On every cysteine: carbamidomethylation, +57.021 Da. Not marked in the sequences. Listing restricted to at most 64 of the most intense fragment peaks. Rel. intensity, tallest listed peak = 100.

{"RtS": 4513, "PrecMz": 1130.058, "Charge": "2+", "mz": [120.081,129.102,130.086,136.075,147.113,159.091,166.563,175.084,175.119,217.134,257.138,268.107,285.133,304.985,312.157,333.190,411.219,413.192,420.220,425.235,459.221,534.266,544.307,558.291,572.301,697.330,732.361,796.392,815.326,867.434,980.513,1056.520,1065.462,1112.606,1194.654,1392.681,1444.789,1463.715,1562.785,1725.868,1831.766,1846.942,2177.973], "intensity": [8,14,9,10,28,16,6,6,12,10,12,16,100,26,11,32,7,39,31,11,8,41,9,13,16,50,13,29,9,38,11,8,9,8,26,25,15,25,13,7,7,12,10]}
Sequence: FHQTEGDHLTLLAVYNSWK - 99%
Elemental formula: C104H151N27O30; Calculated monoisotopic mass: 2258.1120 Da; Bond coverage: 13 of 18; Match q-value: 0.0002; Protein: ATP-dependent RNA helicase DHX8 (Dhx8, A2A4P0); Protein positions: 1059-1077; Protein's organism: Mus musculus; Measured neutral mass: 2258.101 Da
Fragment matches: 147.113 -> y1 +K; 333.190 -> y2 +W; 420.220 -> y3 +S; 534.266 -> y4 +N; 697.330 -> y5 +Y; 796.392 -> y6 +V; 867.434 -> y7 +A; 980.513 -> y8 +L; 1194.654 -> y10 +TL; 1444.789 -> y12 +HL; 1846.942 -> y16; 1056.520 -> y18^2 +HQ; 285.133 -> b2 +FH; 413.192 -> b3 +Q; 815.326 -> b7; 1065.462 -> b9 +HL; 1392.681 -> b12 +TLL; 1463.715 -> b13 +A; 732.361 -> b13^2; 1562.785 -> b14 +V; 1725.868 -> b15 +Y; 129.102 -> y1-H2O; 130.086 -> y1-NH3; 257.138 -> a2; 120.081 -> Imm-F; 136.075 -> Imm-Y; 159.091 -> Imm-W

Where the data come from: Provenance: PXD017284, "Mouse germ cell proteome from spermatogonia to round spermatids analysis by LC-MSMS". organism=Mus musculus. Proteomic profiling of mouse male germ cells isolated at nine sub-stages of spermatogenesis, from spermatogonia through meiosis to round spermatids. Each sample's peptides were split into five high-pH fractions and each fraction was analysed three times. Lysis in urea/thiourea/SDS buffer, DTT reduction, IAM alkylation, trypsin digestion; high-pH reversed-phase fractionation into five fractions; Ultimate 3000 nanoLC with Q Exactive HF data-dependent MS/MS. The sample: material: male germ cells; fraction: fraction 4. The proteins were cleaved with trypsin. The fragmentation method was HCD, and the measurements were made on Q Exactive HF.